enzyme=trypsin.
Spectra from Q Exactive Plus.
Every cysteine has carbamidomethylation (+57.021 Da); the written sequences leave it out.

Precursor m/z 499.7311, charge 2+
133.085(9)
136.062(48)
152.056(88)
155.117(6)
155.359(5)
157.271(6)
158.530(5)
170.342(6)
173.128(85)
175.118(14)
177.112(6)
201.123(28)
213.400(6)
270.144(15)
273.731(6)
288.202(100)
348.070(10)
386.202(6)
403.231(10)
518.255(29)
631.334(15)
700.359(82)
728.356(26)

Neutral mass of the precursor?
(m/z − 1.00728) × 2 = 997.448 Da.

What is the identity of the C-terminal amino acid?
Arginine, symbol R.

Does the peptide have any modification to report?
The answer is yes: phosphorylation on S3.

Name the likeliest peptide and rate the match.
SLS(ph)LDDIR (99%)

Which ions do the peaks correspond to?
y1	175.118
y2	288.202
y3	403.231
y4	518.255
y5	631.334
b2	201.123
y3-NH3	386.202
y6-H3PO4	700.359
b3-H3PO4	270.144
a2	173.128

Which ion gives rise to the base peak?
The peak at m/z 288.202 is y2: the last 2 residues (IR), charge 1+.

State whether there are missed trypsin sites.
Missed cleavages: none.

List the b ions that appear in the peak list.
b2.